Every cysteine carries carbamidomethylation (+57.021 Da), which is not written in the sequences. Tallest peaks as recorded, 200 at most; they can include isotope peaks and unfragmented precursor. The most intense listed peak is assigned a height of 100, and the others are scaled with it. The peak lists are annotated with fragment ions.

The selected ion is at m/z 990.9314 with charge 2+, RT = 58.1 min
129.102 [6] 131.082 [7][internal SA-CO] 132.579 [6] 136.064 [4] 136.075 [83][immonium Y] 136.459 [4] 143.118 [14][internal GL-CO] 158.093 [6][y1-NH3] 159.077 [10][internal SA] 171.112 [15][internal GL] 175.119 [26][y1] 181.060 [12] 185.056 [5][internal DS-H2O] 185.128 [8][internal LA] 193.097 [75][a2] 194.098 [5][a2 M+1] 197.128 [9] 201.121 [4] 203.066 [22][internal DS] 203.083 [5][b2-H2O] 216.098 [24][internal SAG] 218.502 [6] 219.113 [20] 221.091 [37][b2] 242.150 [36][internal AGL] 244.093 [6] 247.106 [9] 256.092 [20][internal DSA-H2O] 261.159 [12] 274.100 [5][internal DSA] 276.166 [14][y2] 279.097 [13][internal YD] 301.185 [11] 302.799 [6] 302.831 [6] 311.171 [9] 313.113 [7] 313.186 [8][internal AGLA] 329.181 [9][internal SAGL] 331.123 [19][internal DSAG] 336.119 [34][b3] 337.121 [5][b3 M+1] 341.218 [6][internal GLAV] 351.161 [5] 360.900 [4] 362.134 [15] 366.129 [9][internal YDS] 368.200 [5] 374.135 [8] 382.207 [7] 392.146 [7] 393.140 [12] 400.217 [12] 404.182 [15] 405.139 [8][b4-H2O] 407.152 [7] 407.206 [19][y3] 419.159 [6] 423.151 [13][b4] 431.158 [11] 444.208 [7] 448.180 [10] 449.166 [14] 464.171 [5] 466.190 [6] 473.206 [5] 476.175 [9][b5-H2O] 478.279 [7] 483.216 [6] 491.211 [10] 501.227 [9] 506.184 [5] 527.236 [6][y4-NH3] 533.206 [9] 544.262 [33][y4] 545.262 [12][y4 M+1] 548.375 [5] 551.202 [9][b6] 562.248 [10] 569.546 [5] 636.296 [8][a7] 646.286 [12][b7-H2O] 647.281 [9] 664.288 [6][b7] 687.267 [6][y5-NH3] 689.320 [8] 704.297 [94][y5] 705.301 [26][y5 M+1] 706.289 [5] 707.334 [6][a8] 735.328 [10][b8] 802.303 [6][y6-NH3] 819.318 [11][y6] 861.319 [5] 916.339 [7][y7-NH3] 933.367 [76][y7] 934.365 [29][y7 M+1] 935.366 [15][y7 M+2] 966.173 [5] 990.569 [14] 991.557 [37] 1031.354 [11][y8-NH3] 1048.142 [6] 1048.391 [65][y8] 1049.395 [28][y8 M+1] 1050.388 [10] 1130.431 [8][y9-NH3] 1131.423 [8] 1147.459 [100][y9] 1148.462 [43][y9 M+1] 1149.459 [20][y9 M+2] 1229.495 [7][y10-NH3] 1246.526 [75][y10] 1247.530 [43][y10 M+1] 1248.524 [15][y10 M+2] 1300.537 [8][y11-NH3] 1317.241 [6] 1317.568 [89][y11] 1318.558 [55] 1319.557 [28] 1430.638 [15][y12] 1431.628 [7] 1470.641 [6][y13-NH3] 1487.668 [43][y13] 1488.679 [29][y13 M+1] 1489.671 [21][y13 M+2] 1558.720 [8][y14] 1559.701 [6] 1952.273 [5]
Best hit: GYDSAGLAVVDNDCHMTR, 99%
Modified residues: only the fixed ones; Elemental formula: C80H125N25O30S2; Calculated mass: 1979.8466 Da; Precursor mass error: +0.9 ppm; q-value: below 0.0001; Protein: Glutamine--fructose-6-phosphate aminotransferase [isomerizing] (glmS, B4F0F0); Location: 28-45; Measured neutral mass: 1979.848 Da; Order not shown by the fragments: G1-Y2

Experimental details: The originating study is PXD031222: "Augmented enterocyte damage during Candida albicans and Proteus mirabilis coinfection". Species listed for the study: Candida albicans and Proteus mirabilis HI4320. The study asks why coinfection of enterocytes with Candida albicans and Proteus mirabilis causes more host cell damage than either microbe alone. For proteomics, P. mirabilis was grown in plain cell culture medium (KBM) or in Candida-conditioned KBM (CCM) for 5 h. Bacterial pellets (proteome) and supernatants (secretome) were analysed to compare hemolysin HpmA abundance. Sample details: strain: HI4320; medium: KBM cell culture medium; treatment: none (unconditioned medium); time: 5 h. The protease used was trypsin. Mass spectrometer: Q Exactive HF.